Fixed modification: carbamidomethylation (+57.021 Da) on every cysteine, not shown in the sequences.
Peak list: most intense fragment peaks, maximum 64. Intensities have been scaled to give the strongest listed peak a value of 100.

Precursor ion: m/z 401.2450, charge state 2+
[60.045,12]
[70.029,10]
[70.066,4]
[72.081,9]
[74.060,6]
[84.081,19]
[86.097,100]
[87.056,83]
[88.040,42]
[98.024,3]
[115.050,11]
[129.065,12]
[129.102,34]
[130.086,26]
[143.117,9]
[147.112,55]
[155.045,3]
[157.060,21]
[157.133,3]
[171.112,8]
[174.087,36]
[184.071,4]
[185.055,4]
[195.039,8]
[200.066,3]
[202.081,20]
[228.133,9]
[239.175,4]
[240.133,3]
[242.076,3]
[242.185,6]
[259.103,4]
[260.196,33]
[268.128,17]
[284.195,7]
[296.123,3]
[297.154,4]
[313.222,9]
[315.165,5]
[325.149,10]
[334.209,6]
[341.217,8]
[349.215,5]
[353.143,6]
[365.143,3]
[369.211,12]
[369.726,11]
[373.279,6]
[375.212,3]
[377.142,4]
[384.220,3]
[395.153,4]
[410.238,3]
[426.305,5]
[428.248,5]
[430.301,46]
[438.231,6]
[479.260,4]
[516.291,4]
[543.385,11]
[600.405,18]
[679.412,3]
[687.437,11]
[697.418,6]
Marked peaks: 86.10: imm L/I, 87.06: a1, 147.11: y1, 430.30: y4, 174.09: a2, 129.10: y1-18, 260.20: y2, 130.09: y1-17, 202.08: b2, 84.08: imm K-17, 600.41: y6, 60.05: imm S, 687.44: y7, 543.39: y5, 143.12: internal-GL-28, 228.13: internal-GLG, 171.11: internal-GL, 341.22: internal-GLGL, 284.20: internal-LGL, 242.19: y2-18, 373.28: y3, 315.17: internal-SGLG, 259.10: b3, 185.06: b2-17, 184.07: b2-18, 242.08: b3-17
Suggested sequence: NSGLGLLK, very high
Modified residues: none | Formula: C35H64N10O11 | Theoretical neutral mass: 800.4756 Da | Share of listed intensity explained: 68% | Bond coverage: 7 of 7 | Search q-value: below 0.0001 | Organism: Phaeodactylum tricornutum | Observed mass: 800.475 Da | Order taken from the database: none

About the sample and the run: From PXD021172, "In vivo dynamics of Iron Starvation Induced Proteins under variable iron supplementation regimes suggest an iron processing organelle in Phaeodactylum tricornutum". Sample source (organism): Phaeodactylum tricornutum. Sample conditions: material: cells. The peptides come from proteins digested with trypsin. Data were collected on Q Exactive Plus.